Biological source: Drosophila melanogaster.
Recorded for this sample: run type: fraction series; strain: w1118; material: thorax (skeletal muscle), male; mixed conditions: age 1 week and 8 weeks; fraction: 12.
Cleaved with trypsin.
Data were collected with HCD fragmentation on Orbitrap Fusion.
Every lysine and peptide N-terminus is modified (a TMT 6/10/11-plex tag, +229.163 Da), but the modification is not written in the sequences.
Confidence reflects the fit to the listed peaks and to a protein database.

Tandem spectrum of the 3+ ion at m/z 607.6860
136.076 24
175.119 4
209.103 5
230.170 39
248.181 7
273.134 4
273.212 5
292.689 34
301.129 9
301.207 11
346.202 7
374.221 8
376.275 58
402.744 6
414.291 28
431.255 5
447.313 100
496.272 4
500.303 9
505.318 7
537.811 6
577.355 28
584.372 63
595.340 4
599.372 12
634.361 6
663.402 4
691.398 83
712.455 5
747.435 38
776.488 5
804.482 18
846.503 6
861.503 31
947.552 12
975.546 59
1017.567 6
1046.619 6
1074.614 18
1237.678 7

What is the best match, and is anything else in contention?
1. ALYNLGNVYHAK | 0.99

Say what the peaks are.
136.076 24 immonium Y
175.119 4 ?
209.103 5 internal-HA
230.170 39 tag ion
248.181 7 ?
273.134 4 internal-YH-CO
273.212 5 a1
292.689 34 y3++
301.129 9 internal-YH
301.207 11 b1
346.202 7 ?
374.221 8 y4++
376.275 58 y1
402.744 6 ?
414.291 28 b2
431.255 5 ?
447.313 100 y2
496.272 4 ?
500.303 9 ?
505.318 7 ?
537.811 6 ?
577.355 28 b3
584.372 63 y3
595.340 4 ?
599.372 12 ?
634.361 6 ?
663.402 4 a4
691.398 83 b4
712.455 5 ?
747.435 38 y4
776.488 5 a5
804.482 18 b5
846.503 6 y5
861.503 31 b6
947.552 12 a7
975.546 59 b7
1017.567 6 y7
1046.619 6 a8
1074.614 18 b8
1237.678 7 b9

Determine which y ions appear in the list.
y1, y2, y3, y4, y5 and y7.